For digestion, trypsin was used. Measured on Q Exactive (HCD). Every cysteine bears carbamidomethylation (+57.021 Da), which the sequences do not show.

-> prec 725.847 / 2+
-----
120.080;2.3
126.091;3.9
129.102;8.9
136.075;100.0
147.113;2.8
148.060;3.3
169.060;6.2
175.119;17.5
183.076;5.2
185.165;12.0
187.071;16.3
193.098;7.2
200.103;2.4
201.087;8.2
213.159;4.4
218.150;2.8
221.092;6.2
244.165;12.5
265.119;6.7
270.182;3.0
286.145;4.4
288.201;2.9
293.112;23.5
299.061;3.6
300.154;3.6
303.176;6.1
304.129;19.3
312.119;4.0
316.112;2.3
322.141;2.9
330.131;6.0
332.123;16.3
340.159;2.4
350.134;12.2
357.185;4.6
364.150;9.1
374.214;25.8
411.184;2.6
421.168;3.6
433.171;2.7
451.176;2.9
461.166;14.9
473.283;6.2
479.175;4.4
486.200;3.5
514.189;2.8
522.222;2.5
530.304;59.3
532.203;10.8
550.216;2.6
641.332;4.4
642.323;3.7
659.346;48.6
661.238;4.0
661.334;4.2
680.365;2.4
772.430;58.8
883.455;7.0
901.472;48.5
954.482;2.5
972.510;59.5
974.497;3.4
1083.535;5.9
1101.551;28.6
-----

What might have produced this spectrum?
{"EGYEAELEGVAQR": "99%"}

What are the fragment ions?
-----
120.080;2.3 [none]
126.091;3.9 [none]
129.102;8.9 [none]
136.075;100.0 [immonium Y]
147.113;2.8 [none]
148.060;3.3 [none]
169.060;6.2 [b2-H2O]
175.119;17.5 [y1]
183.076;5.2 [internal-EA-H2O]
185.165;12.0 [none]
187.071;16.3 [b2]
193.098;7.2 [internal-GY-CO]
200.103;2.4 [internal-AQ]
201.087;8.2 [internal-EA]
213.159;4.4 [none]
218.150;2.8 [none]
221.092;6.2 [internal-GY]
244.165;12.5 [none]
265.119;6.7 [internal-YE-CO]
270.182;3.0 [none]
286.145;4.4 [none]
288.201;2.9 [none]
293.112;23.5 [internal-YE]
299.061;3.6 [none]
300.154;3.6 [internal-LEG]
303.176;6.1 [y2]
304.129;19.3 [none]
312.119;4.0 [internal-EAE-H2O]
316.112;2.3 [none]
322.141;2.9 [a3]
330.131;6.0 [internal-EAE]
332.123;16.3 [b3-H2O]
340.159;2.4 [none]
350.134;12.2 [b3]
357.185;4.6 [y3-NH3]
364.150;9.1 [internal-YEA]
374.214;25.8 [y3]
411.184;2.6 [none]
421.168;3.6 [internal-GYEA]
433.171;2.7 [none]
451.176;2.9 [none]
461.166;14.9 [b4-H2O]
473.283;6.2 [y4]
479.175;4.4 [b4]
486.200;3.5 [none]
514.189;2.8 [none]
522.222;2.5 [a5]
530.304;59.3 [y5]
532.203;10.8 [b5-H2O]
550.216;2.6 [b5]
641.332;4.4 [y6-H2O]
642.323;3.7 [y6-NH3]
659.346;48.6 [y6]
661.238;4.0 [none]
661.334;4.2 [none]
680.365;2.4 [none]
772.430;58.8 [y7]
883.455;7.0 [y8-H2O]
901.472;48.5 [y8]
954.482;2.5 [none]
972.510;59.5 [y9]
974.497;3.4 [none]
1083.535;5.9 [y10-H2O]
1101.551;28.6 [y10]
-----

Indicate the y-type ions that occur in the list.
y1, y2, y3, y4, y5, y6, y7, y8, y9 and y10.

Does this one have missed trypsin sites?
Zero missed sites.

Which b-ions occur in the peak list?
b2, b3, b4 and b5.